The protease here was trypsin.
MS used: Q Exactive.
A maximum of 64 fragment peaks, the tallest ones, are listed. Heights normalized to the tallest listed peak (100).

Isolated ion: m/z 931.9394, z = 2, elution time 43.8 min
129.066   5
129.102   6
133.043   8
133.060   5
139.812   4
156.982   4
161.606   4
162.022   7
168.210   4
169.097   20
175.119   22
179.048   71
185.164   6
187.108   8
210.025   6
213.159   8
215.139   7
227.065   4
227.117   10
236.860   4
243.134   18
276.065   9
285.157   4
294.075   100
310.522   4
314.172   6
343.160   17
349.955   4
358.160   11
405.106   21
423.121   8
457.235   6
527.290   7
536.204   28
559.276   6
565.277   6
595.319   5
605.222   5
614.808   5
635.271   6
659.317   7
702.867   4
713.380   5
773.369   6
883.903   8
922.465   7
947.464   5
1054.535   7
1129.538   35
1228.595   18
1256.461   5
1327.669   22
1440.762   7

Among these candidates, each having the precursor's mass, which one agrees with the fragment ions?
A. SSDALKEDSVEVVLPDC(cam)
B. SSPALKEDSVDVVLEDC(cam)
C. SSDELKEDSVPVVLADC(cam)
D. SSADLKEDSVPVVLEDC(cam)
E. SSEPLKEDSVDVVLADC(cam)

Option B. b and y ions matched: 2 for A, 13 for B, 2 for C, 11 for D and 2 for E.

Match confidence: 99%
Explained peaks:
  133.043 immonium C(cam)
  169.097 internal-PA
  179.048 y1
  185.164 internal-VL-CO
  187.108 internal-SV
  213.159 internal-VL
  215.139 internal-LE-CO
  243.134 internal-LE
  276.065 y2-H2O
  294.075 y2
  314.172 internal-VDV
  343.160 b4
  358.160 internal-LED
  405.106 y3-H2O
  423.121 y3
  536.204 y4
  565.277 b11++
  614.808 b12++
  635.271 y5
  713.380 b7
  1129.538 b11
  1228.595 b12
  1327.669 b13
  1440.762 b14